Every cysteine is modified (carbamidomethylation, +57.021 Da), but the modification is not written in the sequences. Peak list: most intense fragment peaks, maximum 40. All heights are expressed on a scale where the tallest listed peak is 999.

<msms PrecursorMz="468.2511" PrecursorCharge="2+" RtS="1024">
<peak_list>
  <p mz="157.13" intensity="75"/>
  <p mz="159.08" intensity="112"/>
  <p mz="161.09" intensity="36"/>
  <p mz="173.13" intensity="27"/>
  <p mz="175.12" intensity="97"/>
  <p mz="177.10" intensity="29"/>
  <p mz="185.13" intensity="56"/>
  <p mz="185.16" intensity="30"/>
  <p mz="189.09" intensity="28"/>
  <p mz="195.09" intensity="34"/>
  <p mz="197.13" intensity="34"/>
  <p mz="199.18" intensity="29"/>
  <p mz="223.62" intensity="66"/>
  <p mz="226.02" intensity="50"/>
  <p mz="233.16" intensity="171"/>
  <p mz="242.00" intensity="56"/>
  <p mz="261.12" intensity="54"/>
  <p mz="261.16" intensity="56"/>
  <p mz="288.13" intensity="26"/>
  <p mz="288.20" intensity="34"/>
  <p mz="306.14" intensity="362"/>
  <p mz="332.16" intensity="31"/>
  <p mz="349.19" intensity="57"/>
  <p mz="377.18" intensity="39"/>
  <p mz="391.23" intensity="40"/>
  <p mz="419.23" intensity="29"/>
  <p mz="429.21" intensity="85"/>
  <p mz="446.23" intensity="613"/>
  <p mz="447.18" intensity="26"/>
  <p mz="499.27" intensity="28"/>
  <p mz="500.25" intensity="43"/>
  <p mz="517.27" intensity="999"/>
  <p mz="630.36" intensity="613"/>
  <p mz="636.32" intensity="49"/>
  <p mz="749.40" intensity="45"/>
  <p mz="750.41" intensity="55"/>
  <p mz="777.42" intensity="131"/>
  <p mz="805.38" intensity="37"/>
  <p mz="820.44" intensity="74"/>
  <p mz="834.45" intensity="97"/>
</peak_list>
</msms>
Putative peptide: TGFIAPSSR
ID confidence: 99%
Explained intensity: 82% | Bonds covered: 7 of 8 | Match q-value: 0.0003 | Order not fixed by the main ion series: none
Marked peaks: 157.13 -> internal IA-CO; 159.08 -> b2; 175.12 -> y1; 185.13 -> internal IA; 223.62 -> y4++; 233.16 -> internal FI-CO; 261.16 -> internal FI; 288.13 -> b3-H2O; 306.14 -> b3; 349.19 -> y3; 391.23 -> a4; 419.23 -> b4; 429.21 -> y4-NH3; 446.23 -> y4; 499.27 -> y5-H2O; 500.25 -> y5-NH3; 517.27 -> y5; 630.36 -> y6; 777.42 -> y7; 834.45 -> y8

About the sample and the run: Origin (species): Nicotiana benthamiana. The sample: material: leaf; treatment: biotin labelling; time: 30 min; extract: streptavidin enrichment of biotinylated proteins. The protease here was trypsin. Peptides were fragmented with HCD and the spectra were recorded on Q Exactive.